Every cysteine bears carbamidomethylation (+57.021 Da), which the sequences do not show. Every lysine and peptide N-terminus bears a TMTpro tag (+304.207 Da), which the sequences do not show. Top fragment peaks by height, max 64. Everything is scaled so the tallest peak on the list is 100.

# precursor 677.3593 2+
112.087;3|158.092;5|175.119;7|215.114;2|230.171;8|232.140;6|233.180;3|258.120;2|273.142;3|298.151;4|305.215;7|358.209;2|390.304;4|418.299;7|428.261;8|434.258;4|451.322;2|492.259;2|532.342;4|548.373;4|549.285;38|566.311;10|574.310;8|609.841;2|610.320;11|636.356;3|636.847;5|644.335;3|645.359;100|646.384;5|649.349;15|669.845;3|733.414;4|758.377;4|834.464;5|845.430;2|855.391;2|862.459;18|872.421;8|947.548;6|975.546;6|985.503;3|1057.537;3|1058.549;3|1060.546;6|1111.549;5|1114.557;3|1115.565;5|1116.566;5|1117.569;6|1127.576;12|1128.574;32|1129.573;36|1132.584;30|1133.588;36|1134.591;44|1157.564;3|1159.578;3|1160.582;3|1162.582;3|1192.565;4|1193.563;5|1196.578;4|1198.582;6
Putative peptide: LNNSELM(+15.99)GR
Assignment confidence: strong
Runners-up: nothing close
Modifications: oxidation on M7
Theoretical neutral mass: 1352.7043 Da
Error: -0.2 ppm
Intensity explained: 36%
Bonds covered: 8 of 8
Protein: RNA-binding protein 34 (RBM34, P42696)
Observed mass: 1352.704 Da
Residues the ladder does not order: none
Peak annotations: 112.087 Imm-R-NH3 | 158.092 y1-NH3 | 175.119 y1 | 215.114 y2-NH3 | 232.140 y2 | 305.215 whole tag | 390.304 a1 | 418.299 b1 | 428.261 y4-CH4SO | 492.259 y4 | 532.342 b2 | 644.335 y6-CH4SO | 645.359 p-CH4SO²⁺ | 646.384 b3 | 733.414 b4 | 758.377 y7-CH4SO | 834.464 a5 | 845.430 b5-NH3 | 862.459 b5 | 872.421 y8-CH4SO | 947.548 a6 | 975.546 b6 | 1162.582 b8-NH3

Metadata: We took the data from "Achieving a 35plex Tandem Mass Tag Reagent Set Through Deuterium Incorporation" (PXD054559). Species of origin: Homo sapiens. Digested with trypsin. Fragmentation mode: HCD.